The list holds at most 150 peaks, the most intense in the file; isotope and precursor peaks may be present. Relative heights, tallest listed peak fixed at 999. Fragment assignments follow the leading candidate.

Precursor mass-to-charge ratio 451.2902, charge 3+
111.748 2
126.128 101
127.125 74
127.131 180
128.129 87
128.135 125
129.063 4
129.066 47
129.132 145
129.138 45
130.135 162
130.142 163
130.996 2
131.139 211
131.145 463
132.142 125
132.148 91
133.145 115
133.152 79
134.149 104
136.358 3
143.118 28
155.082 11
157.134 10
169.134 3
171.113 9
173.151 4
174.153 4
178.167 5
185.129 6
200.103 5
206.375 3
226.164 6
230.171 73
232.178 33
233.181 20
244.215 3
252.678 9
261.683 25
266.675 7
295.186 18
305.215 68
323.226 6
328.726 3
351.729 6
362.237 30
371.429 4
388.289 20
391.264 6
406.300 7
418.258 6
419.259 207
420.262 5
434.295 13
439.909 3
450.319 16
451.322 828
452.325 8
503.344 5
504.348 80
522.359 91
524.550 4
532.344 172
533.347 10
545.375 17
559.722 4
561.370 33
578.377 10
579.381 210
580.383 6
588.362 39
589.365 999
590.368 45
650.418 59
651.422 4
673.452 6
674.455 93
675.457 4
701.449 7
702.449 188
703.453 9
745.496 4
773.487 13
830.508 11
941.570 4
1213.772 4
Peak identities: y1^2 226.164, y2 522.359, y2^2 261.683, y3 579.381, y4 650.418, b1 362.237, b2 419.259, b3 532.344, b4 589.365, b5 702.449, b6 773.487, b7 830.508, y1-17 434.295, y3-18 561.370, a2 391.264, a3 504.348, a5 674.455, a6 745.496, internal AG 129.066, internal GL-28 143.118, internal LA-28 157.134, internal GL 171.113, internal LA 185.129, internal AGA 200.103, intact tag 305.215, reporter ion 126.128, reporter ion 127.125, reporter ion 127.131, reporter ion 128.129, reporter ion 128.135, reporter ion 129.132, reporter ion 129.138, reporter ion 130.135, reporter ion 130.142, reporter ion 131.139, reporter ion 131.145, reporter ion 132.142, reporter ion 132.148, reporter ion 133.145, reporter ion 133.152, reporter ion 134.149, b2 M+1 420.262, b3 M+1 533.347, y3 M+1 580.383, b4 M+1 590.368, y4 M+1 651.422, a5 M+1 675.457, b5 M+1 703.453
Possible peptides: {"[+304.2071]-GGLGLAGAK[+304.2071]": 0.99}
PTMs: a TMTpro tag on the N-terminus and a TMTpro tag on K9
Chemical formula: C48[13C]14H108N12[15N]4O16
Source protein: Cytochrome b-c1 complex subunit 2, mitochondrial (Uqcrc2, Q9DB77)
Residues: 242-250
Residues whose order the peaks leave open: none

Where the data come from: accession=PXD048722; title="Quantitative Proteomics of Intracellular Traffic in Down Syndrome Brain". Sample source (organism): Mus musculus. Experimental condition: strain: Ts65Dn x B6C3F1 offspring; material: cerebral cortex synaptic fraction; extract: Triton-insoluble synaptic fraction. The protease used was trypsin. Acquisition was done on Orbitrap Fusion.